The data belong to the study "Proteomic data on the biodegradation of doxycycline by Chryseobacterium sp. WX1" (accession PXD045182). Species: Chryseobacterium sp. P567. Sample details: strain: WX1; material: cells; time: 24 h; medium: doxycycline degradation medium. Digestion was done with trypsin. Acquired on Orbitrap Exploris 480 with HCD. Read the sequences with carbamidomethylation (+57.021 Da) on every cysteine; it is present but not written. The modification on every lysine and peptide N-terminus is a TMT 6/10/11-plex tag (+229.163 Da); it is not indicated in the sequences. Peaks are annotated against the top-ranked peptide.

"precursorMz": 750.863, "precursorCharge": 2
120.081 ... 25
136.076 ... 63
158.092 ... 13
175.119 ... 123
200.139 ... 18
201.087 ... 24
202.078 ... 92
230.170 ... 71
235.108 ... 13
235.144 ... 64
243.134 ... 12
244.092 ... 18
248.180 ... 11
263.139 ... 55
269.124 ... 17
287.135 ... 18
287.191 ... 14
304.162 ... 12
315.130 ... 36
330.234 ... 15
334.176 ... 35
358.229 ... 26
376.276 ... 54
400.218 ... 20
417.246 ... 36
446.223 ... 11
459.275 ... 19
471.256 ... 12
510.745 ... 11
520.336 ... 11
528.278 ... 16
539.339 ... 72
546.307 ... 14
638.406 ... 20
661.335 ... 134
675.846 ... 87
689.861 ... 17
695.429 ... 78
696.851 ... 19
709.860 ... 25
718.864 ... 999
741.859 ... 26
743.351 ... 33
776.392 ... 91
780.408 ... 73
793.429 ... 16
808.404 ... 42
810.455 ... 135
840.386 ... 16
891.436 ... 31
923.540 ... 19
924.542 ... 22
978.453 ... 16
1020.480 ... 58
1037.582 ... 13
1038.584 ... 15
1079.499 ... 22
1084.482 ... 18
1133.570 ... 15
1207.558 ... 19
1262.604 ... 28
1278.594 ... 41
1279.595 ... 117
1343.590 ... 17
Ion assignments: 718.864 -> parent-64^2; 661.335 -> b5; 175.119 -> y1; 776.392 -> y6-64; 780.408 -> a6; 230.170 -> tag ion; 1020.480 -> b8-64; 808.404 -> b6; 417.246 -> y3; 891.436 -> b7-64; 1262.604 -> b10-64; 358.229 -> b2; 741.859 -> parent-18^2; 120.081 -> immonium F; 1079.499 -> y9-64; 400.218 -> y3-17; 459.275 -> b3; 287.135 -> y2-17; 1084.482 -> b8; 978.453 -> y8-64; 528.278 -> y4-18; 840.386 -> y6; 1133.570 -> b9-64; 330.234 -> a2; 287.191 -> b1; 546.307 -> b4; 158.092 -> y1-17; 304.162 -> y2
Top candidate: GATSDFM(+15.99)EIER
Probability correct: 0.99
Alternatives: none in contention
Formula: C60[13C]4H102N15[15N]O23S | Share of listed intensity explained: 60% | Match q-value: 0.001